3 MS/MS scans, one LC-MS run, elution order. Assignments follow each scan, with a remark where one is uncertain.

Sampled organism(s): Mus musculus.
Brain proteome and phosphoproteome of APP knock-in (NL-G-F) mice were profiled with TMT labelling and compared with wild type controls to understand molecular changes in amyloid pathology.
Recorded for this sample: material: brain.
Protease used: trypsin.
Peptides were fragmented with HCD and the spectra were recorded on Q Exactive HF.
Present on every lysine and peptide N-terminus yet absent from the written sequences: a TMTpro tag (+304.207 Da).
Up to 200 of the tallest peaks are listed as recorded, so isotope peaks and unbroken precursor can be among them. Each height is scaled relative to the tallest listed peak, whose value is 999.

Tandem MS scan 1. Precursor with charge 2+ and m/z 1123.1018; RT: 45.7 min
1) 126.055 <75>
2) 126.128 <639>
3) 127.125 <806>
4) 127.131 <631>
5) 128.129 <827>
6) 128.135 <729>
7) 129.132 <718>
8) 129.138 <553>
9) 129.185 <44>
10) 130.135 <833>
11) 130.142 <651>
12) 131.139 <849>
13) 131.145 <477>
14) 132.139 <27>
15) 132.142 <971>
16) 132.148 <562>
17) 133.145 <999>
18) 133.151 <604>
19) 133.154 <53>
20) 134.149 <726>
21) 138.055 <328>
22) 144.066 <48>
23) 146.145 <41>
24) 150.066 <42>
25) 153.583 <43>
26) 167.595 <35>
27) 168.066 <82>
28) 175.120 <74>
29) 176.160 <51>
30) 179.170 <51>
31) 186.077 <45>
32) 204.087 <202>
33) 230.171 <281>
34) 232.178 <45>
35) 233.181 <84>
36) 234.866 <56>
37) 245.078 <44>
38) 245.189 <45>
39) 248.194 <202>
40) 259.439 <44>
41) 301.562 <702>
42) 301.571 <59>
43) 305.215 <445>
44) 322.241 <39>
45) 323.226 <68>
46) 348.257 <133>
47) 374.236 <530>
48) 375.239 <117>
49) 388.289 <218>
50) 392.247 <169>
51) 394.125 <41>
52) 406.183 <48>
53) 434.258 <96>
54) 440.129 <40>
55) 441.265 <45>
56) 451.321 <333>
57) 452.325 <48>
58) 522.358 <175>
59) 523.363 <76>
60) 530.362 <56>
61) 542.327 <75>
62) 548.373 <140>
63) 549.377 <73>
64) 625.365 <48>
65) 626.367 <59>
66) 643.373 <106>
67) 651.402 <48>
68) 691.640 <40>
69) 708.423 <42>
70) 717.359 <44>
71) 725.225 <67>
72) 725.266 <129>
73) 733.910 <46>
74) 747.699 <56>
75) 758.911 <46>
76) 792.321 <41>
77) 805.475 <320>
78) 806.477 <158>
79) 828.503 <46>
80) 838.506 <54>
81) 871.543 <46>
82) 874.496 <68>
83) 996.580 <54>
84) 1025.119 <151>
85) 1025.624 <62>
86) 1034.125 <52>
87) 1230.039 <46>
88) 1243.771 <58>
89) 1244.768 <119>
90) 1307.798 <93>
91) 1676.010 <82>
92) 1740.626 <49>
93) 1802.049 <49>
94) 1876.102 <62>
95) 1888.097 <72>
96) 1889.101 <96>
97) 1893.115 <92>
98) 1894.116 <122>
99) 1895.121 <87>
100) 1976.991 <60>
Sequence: S(+79.97)PATVKS(+79.97)PGEAK selected as M+1 - likely; or SPAT(+79.97)VKS(+79.97)PGEAK selected as M+1 - long shot
The site of the modification is ambiguous.
From protein: Neurofilament heavy polypeptide (Nefh, P19246)
Matched peaks, taking the likeliest candidate: 126.128 (reporter ion) | 127.125 (reporter ion) | 127.131 (reporter ion) | 128.129 (reporter ion) | 128.135 (reporter ion) | 129.132 (reporter ion) | 129.138 (reporter ion) | 130.135 (reporter ion) | 130.142 (reporter ion) | 131.139 (reporter ion) | 131.145 (reporter ion) | 132.139 (reporter ion) | 132.142 (reporter ion) | 132.148 (reporter ion) | 133.145 (reporter ion) | 133.151 (reporter ion) | 133.154 (reporter ion) | 134.149 (reporter ion) | 305.215 (tag ion) | 451.321 (y1) | 452.325 (y1 13C) | 522.358 (y2) | 523.363 (y2 13C) | 542.327 (b3-H3PO4) | 643.373 (b4-H3PO4) | 651.402 (y3) | 708.423 (y4) | 805.475 (y5) | 806.477 (y5 13C) | 874.496 (y6-H3PO4)

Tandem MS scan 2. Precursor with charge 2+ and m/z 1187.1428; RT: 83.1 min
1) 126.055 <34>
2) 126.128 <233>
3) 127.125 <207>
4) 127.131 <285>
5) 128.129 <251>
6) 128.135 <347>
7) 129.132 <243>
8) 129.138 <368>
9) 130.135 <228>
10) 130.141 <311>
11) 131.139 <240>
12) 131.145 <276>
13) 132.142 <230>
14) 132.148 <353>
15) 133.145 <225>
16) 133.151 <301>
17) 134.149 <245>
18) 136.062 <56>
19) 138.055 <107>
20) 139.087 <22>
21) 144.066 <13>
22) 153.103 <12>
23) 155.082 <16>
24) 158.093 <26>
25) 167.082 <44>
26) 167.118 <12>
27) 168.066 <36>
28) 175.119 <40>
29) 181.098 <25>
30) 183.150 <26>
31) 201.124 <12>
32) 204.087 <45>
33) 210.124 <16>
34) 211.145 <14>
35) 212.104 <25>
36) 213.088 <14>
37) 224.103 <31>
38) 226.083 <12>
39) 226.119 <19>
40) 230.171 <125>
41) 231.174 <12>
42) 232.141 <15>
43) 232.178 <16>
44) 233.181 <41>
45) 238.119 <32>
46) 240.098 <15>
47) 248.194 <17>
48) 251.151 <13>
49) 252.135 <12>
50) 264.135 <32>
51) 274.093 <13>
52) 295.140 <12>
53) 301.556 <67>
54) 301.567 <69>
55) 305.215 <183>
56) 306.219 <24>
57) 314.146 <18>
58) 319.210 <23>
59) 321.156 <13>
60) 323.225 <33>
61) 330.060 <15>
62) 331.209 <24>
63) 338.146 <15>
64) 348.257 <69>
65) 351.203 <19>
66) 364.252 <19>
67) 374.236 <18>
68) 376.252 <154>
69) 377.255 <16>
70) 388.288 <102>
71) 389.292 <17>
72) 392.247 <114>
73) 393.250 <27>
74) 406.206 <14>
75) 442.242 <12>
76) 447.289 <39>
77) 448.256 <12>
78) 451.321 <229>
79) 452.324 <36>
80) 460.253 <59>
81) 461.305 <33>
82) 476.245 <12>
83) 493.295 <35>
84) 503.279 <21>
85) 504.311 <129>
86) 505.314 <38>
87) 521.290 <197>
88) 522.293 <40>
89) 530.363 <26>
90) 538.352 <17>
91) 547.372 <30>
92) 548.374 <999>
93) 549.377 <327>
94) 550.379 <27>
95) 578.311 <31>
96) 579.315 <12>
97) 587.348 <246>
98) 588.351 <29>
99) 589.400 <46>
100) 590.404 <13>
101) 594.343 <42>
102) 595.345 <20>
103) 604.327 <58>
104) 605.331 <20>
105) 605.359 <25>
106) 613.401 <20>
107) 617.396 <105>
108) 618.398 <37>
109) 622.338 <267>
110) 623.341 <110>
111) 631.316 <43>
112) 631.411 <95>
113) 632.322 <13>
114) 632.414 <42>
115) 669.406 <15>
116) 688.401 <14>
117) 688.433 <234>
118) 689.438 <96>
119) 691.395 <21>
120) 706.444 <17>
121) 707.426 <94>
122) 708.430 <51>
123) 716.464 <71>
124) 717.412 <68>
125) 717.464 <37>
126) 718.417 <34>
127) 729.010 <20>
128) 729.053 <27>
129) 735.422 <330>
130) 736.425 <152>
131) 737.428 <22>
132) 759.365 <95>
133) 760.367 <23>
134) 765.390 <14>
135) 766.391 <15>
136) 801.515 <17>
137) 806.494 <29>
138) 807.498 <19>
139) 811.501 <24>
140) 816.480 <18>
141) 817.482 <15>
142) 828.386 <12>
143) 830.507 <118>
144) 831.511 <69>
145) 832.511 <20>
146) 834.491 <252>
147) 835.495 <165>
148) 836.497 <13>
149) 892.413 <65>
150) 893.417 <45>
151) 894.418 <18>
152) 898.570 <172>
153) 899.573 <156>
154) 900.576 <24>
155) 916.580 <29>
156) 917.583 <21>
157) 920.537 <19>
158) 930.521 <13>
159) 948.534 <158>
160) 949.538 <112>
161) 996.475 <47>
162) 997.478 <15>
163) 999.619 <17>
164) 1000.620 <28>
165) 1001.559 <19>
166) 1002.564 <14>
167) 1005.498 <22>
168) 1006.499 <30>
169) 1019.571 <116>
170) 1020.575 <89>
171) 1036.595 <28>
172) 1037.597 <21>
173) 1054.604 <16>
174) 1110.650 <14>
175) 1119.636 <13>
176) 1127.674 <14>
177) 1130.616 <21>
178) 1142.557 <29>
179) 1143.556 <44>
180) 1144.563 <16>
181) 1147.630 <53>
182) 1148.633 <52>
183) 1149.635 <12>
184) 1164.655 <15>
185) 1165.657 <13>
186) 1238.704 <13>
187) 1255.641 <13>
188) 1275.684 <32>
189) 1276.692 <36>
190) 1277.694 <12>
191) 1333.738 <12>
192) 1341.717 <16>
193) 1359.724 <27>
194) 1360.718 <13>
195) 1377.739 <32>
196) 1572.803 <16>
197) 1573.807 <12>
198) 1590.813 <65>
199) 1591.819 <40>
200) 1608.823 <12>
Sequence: SETLVNAQQTPLGT(+79.97)PK selected as M+1 - very likely; or SETLVNAQQT(+79.97)PLGTPK selected as M+1 - long shot
The site of the modification is ambiguous.
PTMs: phosphorylation on T14; Formula: C88[13C]14H173N22[15N]4O35P; Matched intensity: 72%; From protein: Paralemmin-1 (Palm, Q9Z0P4)
Matched peaks, taking the likeliest candidate: 126.128 (reporter ion) | 127.125 (reporter ion) | 127.131 (reporter ion) | 128.129 (reporter ion) | 128.135 (reporter ion) | 129.132 (reporter ion) | 129.138 (reporter ion) | 130.135 (reporter ion) | 130.141 (reporter ion) | 131.139 (reporter ion) | 131.145 (reporter ion) | 132.142 (reporter ion) | 132.148 (reporter ion) | 133.145 (reporter ion) | 133.151 (reporter ion) | 134.149 (reporter ion) | 183.150 (int(PL-CO)) | 211.145 (int(PL)) | 305.215 (tag ion) | 306.219 (tag ion 13C) | 314.146 (int(NAQ)) | 364.252 (a1) | 392.247 (b1) | 393.250 (b1 13C) | 451.321 (y1) | 452.324 (y1 13C) | 493.295 (a2) | 503.279 (b2-H2O) | 521.290 (b2) | 522.293 (b2 13C) | 530.363 (y2-H2O) | 548.374 (y2) | 549.377 (y2 13C) | 550.379 (y2 13C2) | 594.343 (a3) | 595.345 (a3 13C) | 604.327 (b3-H2O) | 605.331 (b3-H2O 13C) | 622.338 (b3) | 623.341 (b3 13C) | 631.411 (y3-H3PO4) | 632.414 (y3-H3PO4 13C) | 688.433 (y4-H3PO4) | 689.438 (y4-H3PO4 13C) | 707.426 (a4) | 708.430 (a4 13C) | 717.412 (b4-H2O) | 718.417 (b4-H2O 13C) | 735.422 (b4) | 736.425 (b4 13C) | 737.428 (b4 13C2) | 801.515 (y5-H3PO4) | 806.494 (a5) | 807.498 (a5 13C) | 816.480 (b5-H2O) | 817.482 (b5-H2O 13C) | 834.491 (b5) | 835.495 (b5 13C) | 836.497 (b5 13C2) | 898.570 (y6-H3PO4) | 899.573 (y6-H3PO4 13C) | 900.576 (y6-H3PO4 13C2) | 920.537 (a6) | 930.521 (b6-H2O) | 948.534 (b6) | 949.538 (b6 13C) | 999.619 (y7-H3PO4) | 1000.620 (y7-H3PO4 13C) | 1001.559 (b7-H2O) | 1002.564 (b7-H2O 13C) | 1019.571 (b7) | 1020.575 (b7 13C) | 1119.636 (a8) | 1127.674 (y8-H3PO4) | 1147.630 (b8) | 1148.633 (b8 13C) | 1149.635 (b8 13C2) | 1275.684 (b9) | 1276.692 (b9 13C) | 1277.694 (b9 13C2)

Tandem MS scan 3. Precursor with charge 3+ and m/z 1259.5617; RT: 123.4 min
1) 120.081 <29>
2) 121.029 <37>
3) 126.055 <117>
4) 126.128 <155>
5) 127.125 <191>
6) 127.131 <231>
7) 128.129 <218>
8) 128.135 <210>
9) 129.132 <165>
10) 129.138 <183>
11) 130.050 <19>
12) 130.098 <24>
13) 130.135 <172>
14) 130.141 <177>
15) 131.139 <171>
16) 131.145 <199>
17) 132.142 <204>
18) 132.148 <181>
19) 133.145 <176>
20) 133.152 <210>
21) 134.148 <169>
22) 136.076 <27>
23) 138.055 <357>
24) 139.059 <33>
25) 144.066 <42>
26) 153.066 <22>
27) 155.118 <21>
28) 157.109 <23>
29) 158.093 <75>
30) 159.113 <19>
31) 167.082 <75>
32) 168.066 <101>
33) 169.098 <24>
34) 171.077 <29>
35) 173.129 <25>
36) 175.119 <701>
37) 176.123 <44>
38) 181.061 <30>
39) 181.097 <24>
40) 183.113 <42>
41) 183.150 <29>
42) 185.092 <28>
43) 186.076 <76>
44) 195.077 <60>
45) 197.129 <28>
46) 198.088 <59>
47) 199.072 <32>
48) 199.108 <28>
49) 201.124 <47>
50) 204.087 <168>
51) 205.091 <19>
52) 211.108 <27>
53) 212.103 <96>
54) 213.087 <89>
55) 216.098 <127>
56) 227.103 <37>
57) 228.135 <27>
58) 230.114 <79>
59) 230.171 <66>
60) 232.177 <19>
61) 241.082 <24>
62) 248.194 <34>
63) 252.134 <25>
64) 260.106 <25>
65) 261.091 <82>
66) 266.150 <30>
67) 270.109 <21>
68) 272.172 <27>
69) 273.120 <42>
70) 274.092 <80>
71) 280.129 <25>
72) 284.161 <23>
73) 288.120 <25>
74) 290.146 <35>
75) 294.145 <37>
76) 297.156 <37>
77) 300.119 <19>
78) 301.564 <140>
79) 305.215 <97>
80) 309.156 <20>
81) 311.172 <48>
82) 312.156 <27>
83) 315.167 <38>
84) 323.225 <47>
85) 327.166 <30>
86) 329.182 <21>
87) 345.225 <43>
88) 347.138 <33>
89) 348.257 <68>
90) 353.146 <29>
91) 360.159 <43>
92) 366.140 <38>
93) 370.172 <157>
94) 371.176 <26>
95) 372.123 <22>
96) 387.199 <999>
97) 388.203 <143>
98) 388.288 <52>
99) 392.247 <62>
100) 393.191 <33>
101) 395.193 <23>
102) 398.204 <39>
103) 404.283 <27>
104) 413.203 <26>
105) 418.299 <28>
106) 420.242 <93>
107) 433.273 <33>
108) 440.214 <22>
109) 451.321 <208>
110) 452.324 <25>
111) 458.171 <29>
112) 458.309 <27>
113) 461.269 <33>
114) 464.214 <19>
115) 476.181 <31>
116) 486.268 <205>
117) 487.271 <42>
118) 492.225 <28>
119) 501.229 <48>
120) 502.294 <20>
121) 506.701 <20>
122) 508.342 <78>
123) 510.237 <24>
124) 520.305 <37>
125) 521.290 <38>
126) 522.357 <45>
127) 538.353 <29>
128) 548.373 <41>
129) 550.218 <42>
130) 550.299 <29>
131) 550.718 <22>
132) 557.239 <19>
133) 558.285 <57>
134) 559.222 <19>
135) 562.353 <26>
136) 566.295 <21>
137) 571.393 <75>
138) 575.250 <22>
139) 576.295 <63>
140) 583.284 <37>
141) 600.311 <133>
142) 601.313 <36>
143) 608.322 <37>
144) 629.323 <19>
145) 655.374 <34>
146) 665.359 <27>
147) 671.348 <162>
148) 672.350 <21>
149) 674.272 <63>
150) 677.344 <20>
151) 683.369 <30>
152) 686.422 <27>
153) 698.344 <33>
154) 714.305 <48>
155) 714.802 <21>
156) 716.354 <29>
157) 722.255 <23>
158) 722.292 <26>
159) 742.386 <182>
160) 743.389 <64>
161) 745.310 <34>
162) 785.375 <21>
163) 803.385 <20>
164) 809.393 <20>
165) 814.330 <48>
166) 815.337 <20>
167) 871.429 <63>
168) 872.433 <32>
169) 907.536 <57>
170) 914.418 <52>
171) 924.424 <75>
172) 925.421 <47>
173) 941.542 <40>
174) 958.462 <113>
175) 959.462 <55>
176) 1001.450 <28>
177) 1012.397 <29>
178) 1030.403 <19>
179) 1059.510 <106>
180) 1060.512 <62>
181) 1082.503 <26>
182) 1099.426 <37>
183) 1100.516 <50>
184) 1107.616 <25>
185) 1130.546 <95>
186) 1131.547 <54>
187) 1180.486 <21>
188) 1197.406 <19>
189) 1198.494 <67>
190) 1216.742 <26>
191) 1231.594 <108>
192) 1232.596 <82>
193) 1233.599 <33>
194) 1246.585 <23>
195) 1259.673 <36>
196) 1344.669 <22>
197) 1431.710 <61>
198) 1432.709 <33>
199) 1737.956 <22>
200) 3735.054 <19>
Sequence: SS(+79.97)DAS(+79.97)SESVQTVSQMEVQSLTATSEAANVPDR selected as M+1 - toss-up; or SS(+79.97)DASSESVQTVS(+79.97)QMEVQSLTATSEAANVPDR selected as M+1 - long shot; or SS(+79.97)DASSES(+79.97)VQTVSQMEVQSLTATSEAANVPDR selected as M+1 - long shot; or SS(+79.97)DASSESVQT(+79.97)VSQMEVQSLTATSEAANVPDR selected as M+1 - long shot
The site of the modification is ambiguous.
From protein: Oxidation resistance protein 1 (Oxr1, Q4KMM3)
Matched peaks, taking the likeliest candidate: 126.128 (reporter ion) | 127.125 (reporter ion) | 127.131 (reporter ion) | 128.129 (reporter ion) | 128.135 (reporter ion) | 129.132 (reporter ion) | 129.138 (reporter ion) | 130.135 (reporter ion) | 130.141 (reporter ion) | 131.139 (reporter ion) | 131.145 (reporter ion) | 132.142 (reporter ion) | 132.148 (reporter ion) | 133.145 (reporter ion) | 133.152 (reporter ion) | 134.148 (reporter ion) | 157.109 (y1-H2O) | 158.093 (y1-NH3) | 173.129 (int(TV-CO)) | 175.119 (y1) | 176.123 (y1 13C) | 183.113 (int(TV-H2O)) | 185.092 (int(PD-CO)) | 197.129 (int(VP)) | 198.088 (int(SQ-H2O)) | 201.124 (int(TV)) | 212.103 (int(QT-H2O)) | 213.087 (int(PD)) | 216.098 (int(SQ)) | 228.135 (int(VQ)) | 230.114 (int(QT)) | 260.106 (int(QM)) | 261.091 (int(ME)) | 270.109 (int(SEA-H2O)) | 273.120 (y2-NH3) | 288.120 (int(SEA)) | 290.146 (y2) | 297.156 (int(SVQ-H2O)) | 305.215 (tag ion) | 311.172 (int(NVP)) | 312.156 (int(VPD)) | 315.167 (int(SVQ)) | 329.182 (int(VQT)) | 347.138 (int(SQM)) | 360.159 (int(MEV)) | 370.172 (y3-NH3) | 371.176 (y3-NH3 13C) | 387.199 (y3) | 388.203 (y3 13C) | 392.247 (b1) | 461.269 (b2-H3PO4) | 476.181 (int(SQME)) | 486.268 (y4) | 487.271 (y4 13C) | 576.295 (b3-H3PO4) | 583.284 (y5-NH3) | 600.311 (y5) | 601.313 (y5 13C) | 671.348 (y6) | 672.350 (y6 13C) | 674.272 (b3) | 716.354 (y14++) | 742.386 (y7) | 743.389 (y7 13C) | 745.310 (b4) | 814.330 (b5-H3PO4) | 815.337 (b5-H3PO4 13C) | 871.429 (y8) | 872.433 (y8 13C) | 958.462 (y9) | 959.462 (y9 13C) | 1030.403 (b7-H3PO4) | 1059.510 (y10) | 1060.512 (y10 13C) | 1130.546 (y11) | 1131.547 (y11 13C) | 1197.406 (b8-H2O) | 1231.594 (y12) | 1232.596 (y12 13C) | 1233.599 (y12 13C2) | 1344.669 (y13) | 1431.710 (y14) | 1432.709 (y14 13C)